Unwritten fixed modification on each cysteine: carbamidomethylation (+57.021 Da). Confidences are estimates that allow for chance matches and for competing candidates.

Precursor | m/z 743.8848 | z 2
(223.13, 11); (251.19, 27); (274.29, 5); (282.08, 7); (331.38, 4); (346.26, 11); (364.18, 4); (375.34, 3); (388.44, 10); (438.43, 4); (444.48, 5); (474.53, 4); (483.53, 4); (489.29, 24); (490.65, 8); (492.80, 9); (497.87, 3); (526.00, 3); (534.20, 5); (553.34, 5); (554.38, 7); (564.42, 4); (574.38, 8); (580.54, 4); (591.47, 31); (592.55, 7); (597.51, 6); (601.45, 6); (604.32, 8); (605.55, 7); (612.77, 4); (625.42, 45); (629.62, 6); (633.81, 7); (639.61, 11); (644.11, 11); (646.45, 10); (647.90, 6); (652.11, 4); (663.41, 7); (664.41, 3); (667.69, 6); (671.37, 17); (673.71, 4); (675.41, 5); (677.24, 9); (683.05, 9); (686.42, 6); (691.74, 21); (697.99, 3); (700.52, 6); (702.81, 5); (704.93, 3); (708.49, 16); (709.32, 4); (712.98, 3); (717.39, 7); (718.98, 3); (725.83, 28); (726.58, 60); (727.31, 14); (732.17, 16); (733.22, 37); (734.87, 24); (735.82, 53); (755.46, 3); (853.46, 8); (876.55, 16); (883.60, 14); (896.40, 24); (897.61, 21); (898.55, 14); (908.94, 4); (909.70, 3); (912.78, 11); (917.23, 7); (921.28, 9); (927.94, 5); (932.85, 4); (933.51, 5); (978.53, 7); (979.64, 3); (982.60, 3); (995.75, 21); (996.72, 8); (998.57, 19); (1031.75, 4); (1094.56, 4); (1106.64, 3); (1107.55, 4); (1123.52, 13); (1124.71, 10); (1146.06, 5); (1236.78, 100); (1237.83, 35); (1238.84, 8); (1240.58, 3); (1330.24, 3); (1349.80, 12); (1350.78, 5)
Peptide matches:
#1 HIIQVYEDTGGVR, probability 99%
Modified residues: none
Calculated mass: 1485.7576 Da
Precursor mass error: -1.7 ppm
Bonds covered: 11 of 12
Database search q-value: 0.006
Observed mass: 1485.755 Da
Residues the ladder does not order: V12-R13
Interpreted peaks: 223.13 a2, 251.19 b2, 274.29 y2, 331.38 y3, 346.26 b3-H2O, 364.18 b3, 388.44 y4, 489.29 y5, 574.38 b5-NH3, 591.47 b5, 592.55 b5 iso1, 604.32 y6, 733.22 y7, 734.87 prec-H2O++, 735.82 prec-NH3++, 883.60 b7, 896.40 y8, 978.53 y9-NH3, 979.64 y9-NH3 iso1, 995.75 y9, 996.72 y9 iso1, 998.57 b8, 1106.64 y10-NH3, 1123.52 y10, 1124.71 y10 iso1, 1236.78 y11, 1237.83 y11 iso1, 1349.80 y12, 1350.78 y12 iso1

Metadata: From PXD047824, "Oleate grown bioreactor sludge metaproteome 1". Sample conditions: organism: bioreactor sludge microbial community; material: anaerobic bioreactor sludge; treatment: oleate (C18:1); medium: oleate; extract: SDS-PAGE gel fraction, trypsin digest; method: nanoLC-MS/MS, LTQ-Orbitrap. Protein cleavage by trypsin. The fragmentation method was CID. Fragment masses are of low resolution, good to about 0.5 m/z.